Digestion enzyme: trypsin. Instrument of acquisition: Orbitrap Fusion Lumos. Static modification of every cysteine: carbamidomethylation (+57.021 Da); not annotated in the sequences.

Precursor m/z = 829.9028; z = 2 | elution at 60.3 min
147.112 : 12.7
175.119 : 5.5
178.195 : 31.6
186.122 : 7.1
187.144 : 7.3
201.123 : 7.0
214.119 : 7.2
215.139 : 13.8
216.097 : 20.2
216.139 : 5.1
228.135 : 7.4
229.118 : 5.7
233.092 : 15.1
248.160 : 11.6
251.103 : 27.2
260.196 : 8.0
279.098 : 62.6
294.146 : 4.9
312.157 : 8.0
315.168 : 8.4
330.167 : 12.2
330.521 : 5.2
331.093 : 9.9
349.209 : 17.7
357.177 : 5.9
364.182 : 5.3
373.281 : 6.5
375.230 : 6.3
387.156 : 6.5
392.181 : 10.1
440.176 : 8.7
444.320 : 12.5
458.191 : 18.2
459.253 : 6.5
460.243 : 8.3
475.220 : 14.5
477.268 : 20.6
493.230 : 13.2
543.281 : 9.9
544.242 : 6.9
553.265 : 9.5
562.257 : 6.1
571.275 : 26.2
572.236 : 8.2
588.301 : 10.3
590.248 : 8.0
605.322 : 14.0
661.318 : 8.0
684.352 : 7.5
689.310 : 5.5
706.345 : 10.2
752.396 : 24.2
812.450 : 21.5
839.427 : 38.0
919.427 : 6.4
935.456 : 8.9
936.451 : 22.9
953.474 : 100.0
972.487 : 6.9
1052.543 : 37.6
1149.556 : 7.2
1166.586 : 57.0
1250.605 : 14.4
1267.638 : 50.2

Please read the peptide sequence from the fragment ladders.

In neutral form, the 2+ precursor at m/z 829.9028 has a mass of 1657.791 Da.

Starting from water plus a proton (19.018), the y series reads from the C-terminus:
y1 147.112: +128.094 = K
y2 248.160: +101.048 = T
y3 349.209: +101.049 = T
y4 477.268: +128.059 = Q
y5 605.322: +128.054 = Q
y6 752.396: +147.074 = F
y7 839.427: +87.031 = S
y8 953.474: +114.047 = N
y9 1052.543: +99.069 = V
y10 1166.586: +114.043 = N
y11 1267.638: +101.052 = T
The last y ion falls 391.16 short of MH+, which corresponds to an open gap

b ladder from the N-terminus, baseline proton = 1.007:
b2 279.098: +278.091 = tentatively D + Y, or F + M, or M + M(+15.99), order unknown
b3 392.181: +113.083 = L/I
b4 493.230: +101.049 = T
b6 706.345: +213.115 = tentatively G + R, or N + V, order unknown

Together the steps give (278.091 Da)LTNVNSFQQTTK, with each open stretch written as its mass. Any L could be I.

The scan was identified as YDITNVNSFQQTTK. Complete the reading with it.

278.091 = YD (calculated 278.090)
Its calculated mass is 1657.795 Da, and the precursor gives 1657.791.

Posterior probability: 99%
Ions assigned:
y1	147.112
y2	248.160
y3	349.209
y4	477.268
y5	605.322
y6	752.396
y7	839.427
y8	953.474
y9	1052.543
y10	1166.586
y11	1267.638
b2	279.098
b3	392.181
b4	493.230
b6	706.345
y4-H2O	459.253
y4-NH3	460.243
y5-NH3	588.301
y8-H2O	935.456
y8-NH3	936.451
y10-NH3	1149.556
y11-NH3	1250.605
b4-H2O	475.220
b5-NH3	590.248
b6-NH3	689.310
a2	251.103
a3	364.182
int NV-CO	186.122
int IT-CO	187.144
int DI-CO	201.123
int NV	214.119
int IT	215.139
int TN	216.097
int DI	229.118
int DIT-H2O	312.157
int TNV	315.168
int DIT	330.167